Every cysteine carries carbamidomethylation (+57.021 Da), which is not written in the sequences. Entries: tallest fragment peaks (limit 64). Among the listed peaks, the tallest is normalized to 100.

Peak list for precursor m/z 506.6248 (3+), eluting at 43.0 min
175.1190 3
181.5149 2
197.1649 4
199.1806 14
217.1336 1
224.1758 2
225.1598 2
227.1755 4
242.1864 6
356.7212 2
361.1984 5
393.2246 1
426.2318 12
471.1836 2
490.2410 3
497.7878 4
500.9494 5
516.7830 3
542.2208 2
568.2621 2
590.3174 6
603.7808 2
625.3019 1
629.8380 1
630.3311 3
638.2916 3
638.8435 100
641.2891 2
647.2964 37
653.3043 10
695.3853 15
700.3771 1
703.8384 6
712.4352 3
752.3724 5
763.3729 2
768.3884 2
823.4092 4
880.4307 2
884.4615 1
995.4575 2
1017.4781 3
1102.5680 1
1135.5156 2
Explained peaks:
175.1190 → y1
393.2246 → y3
763.3729 → y7
516.7830 → y9(2+)
590.3174 → y10(2+)
638.8435 → y11(2+)
426.2318 → y11(3+)
695.3853 → y12(2+)
242.1864 → b2
629.8380 → y11-18(2+)
630.3311 → y11-17(2+)
224.1758 → b2-18
225.1598 → b2-17
500.9494 → p-17(3+)
Call: KLPFLRGPSEAFR (99%)
Mods: none | Chemical formula: C71H112N20O17 | Bonds covered: 7 of 12 | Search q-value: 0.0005 | Protein match: Uncharacterized protein (CHLRE_06g298500v5, A0A2K3DQR9) | Position in protein: 27-39 | Residues whose order the peaks leave open: L5-R6, G7-E10, A11-F12

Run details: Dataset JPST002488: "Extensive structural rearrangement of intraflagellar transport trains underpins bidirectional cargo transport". Sample species: Chlamydomonas reinhardtii. Recorded for this sample: strain: CC-4422 (dhc1b-3, mt+); genotype: dhc1b-3 temperature-sensitive dynein-2 heavy chain mutant; material: cilia; treatment: 34 °C for 10 hours, in situ DSSO cross-linking; medium: Tris-acetate-phosphate (TAP); extract: DSSO cross-linked peptides, size exclusion chromatography fraction; fraction: SEC B12. Protein cleavage by trypsin. Spectrometer: Orbitrap Eclipse.